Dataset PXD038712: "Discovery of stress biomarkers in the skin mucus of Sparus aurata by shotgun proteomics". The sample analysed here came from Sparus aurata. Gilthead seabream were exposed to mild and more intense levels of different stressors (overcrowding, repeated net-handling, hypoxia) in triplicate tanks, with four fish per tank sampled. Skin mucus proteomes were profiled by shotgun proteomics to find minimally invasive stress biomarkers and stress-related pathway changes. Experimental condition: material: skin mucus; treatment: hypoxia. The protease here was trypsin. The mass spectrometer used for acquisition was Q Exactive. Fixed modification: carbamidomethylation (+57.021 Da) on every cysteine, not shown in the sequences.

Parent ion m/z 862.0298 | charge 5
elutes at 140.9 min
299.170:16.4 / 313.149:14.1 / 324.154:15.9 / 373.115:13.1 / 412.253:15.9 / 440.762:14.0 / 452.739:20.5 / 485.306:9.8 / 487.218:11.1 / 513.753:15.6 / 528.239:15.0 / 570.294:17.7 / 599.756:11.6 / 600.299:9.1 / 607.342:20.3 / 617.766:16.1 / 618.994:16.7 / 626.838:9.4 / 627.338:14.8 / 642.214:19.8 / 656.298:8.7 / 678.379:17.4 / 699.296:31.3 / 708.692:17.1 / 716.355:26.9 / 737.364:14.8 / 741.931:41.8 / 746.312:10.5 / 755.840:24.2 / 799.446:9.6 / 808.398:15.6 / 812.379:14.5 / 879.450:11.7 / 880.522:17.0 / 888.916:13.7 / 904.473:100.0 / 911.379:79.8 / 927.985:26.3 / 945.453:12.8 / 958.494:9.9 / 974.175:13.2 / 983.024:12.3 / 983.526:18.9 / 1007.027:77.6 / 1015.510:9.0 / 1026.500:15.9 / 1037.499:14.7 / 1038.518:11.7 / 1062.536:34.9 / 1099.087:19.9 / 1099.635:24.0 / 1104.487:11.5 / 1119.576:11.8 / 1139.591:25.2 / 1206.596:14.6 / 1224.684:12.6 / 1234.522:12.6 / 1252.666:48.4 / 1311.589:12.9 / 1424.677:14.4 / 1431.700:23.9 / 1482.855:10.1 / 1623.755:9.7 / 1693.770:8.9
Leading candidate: TETAHQDGAPPEYLLPGSSERPLMALLPQSSQPEAPSYLK
Assignment confidence: good, 90%
PTMs: none | Elemental formula: C190H297N49O63S | Monoisotopic mass: 4305.1264 Da | Bonds covered: 10 of 39 | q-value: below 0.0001 | Neutral mass: 4305.113 Da | Order taken from the database: T1-A9, P10-E12, P16-L27, P28-Q29, S30-Q32, P33-E34, P36-K40
Assignments: 313.15 is PQS internal, 324.15 is PPE internal, 452.74 is y8++, 487.22 is PPEY internal, 528.24 is PQSSQ internal, 600.30 is PPEYL internal, 607.34 is y5, 617.77 is b12++, 678.38 is y6, 699.30 is b13++, 716.36 is y13++, 755.84 is b14++, 812.38 is b15++, 904.47 is y8, 911.38 is b9, 1015.51 is y9-NH3, 1206.60 is y11, 1234.52 is b12, 1431.70 is y13, 1623.76 is b15